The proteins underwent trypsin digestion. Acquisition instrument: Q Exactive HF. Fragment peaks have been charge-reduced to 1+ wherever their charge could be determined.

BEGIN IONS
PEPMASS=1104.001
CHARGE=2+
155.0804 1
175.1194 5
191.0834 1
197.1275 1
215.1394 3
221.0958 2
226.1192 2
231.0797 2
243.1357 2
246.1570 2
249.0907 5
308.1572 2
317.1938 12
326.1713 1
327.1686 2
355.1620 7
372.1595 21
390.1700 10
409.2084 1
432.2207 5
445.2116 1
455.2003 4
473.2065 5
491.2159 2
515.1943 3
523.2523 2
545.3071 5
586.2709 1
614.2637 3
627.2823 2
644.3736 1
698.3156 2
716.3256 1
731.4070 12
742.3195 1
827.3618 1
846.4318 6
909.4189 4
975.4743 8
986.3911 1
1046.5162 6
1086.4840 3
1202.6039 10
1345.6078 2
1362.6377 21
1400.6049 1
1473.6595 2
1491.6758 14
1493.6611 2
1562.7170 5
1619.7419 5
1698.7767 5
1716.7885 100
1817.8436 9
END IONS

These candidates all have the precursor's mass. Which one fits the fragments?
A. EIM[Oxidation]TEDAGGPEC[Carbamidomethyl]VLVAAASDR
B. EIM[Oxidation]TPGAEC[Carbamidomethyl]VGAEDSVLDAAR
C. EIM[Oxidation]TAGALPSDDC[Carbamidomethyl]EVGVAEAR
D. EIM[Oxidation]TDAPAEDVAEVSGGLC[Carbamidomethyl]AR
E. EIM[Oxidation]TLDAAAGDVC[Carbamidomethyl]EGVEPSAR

B, namely EIM[Oxidation]TPGAEC[Carbamidomethyl]VGAEDSVLDAAR. Counting the matched b and y ions gives 7 for A, 22 for B, 9 for C, 9 for D and 8 for E.

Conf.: 0.99
Ion assignments: 155.0804 [PG internal], 175.1194 [y1], 215.1394 [a2], 221.0958 [M[Oxidation]T-28 internal], 226.1192 [PGA internal], 231.0797 [M[Oxidation]T-18 internal], 243.1357 [b2], 246.1570 [y2], 249.0907 [M[Oxidation]T internal], 317.1938 [y3], 326.1713 [b3-64], 327.1686 [TPGA internal], 355.1620 [PGAE internal], 372.1595 [b3-18], 390.1700 [b3], 432.2207 [y4], 473.2065 [b4-18], 491.2159 [b4], 515.1943 [PGAEC[Carbamidomethyl] internal], 545.3071 [y5], 614.2637 [PGAEC[Carbamidomethyl]V internal], 627.2823 [b6-18], 644.3736 [y6], 698.3156 [b7-18], 716.3256 [b7], 731.4070 [y7], 827.3618 [b8-18], 846.4318 [y8], 909.4189 [y18^2], 975.4743 [y9], 1046.5162 [y10], 1202.6039 [y12], 1345.6078 [y13-17], 1362.6377 [y13], 1473.6595 [y14-18], 1491.6758 [y14], 1562.7170 [y15], 1619.7419 [y16], 1698.7767 [y17-18], 1716.7885 [y17], 1817.8436 [y18]